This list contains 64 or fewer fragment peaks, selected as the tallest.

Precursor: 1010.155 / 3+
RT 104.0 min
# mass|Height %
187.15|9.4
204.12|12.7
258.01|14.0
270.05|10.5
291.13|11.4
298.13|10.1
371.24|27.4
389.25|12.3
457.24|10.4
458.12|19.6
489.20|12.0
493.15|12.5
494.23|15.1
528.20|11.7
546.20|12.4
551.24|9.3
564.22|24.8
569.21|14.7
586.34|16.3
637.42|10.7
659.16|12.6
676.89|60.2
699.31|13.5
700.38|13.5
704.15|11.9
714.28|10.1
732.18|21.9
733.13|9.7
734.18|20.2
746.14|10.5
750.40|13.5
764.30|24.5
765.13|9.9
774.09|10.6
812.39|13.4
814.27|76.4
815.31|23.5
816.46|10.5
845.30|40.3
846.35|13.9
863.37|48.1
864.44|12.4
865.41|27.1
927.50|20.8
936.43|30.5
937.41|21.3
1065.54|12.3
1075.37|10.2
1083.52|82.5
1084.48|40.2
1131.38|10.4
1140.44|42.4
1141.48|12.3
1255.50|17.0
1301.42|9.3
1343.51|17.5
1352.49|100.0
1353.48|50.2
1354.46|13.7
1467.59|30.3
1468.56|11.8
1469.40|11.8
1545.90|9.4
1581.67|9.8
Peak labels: 204.12 -> y2+ | 291.13 -> y3+ | 493.15 -> y5+ | 564.22 -> y6+ | 764.30 -> y8+ | 865.41 -> y9+ | 936.43 -> y10+ | 1083.52 -> y11+ | 1140.44 -> y12+ | 1255.50 -> y13+ | 1352.49 -> y14+ | 676.89 -> y14++ | 1467.59 -> y15+ | 734.18 -> y15++ | 863.37 -> b8+ | 546.20 -> y6-H2O+ | 1065.54 -> y11-H2O+ | 569.21 -> b6-H2O+ | 732.18 -> b7-H2O+ | 845.30 -> b8-H2O+ | 458.12 -> a5+ | 733.13 -> b7-H2O+ M+1 | 765.13 -> y8+ M+1 | 846.35 -> b8-H2O+ M+1 | 864.44 -> b8+ M+1 | 937.41 -> y10+ M+1 | 1084.48 -> y11+ M+1 | 1141.48 -> y12+ M+1 | 1353.48 -> y14+ M+1 | 1468.56 -> y15+ M+1
Ranking:
  EGEVATYLPC[Carbamidomethyl]LSQIDPDGFATSIATTSGK 99%
Modified residues: carbamidomethylation on C10
Elemental formula: C131H206N32O48S
Intensity explained: 63%
Source protein: Glutaminase (glsA, D6GSL0)
Location: 27-55
Order not fixed by the main ion series: E1-L8, P9-I14, S22-I23, G28-K29

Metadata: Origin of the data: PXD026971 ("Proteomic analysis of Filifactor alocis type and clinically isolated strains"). The sample analysed here came from Filifactor alocis. Enzyme: trypsin. The mass spectrometer used was Orbitrap Fusion, with HCD as the fragmentation method. Low-resolution MS/MS; allow 0.5 m/z on fragment masses.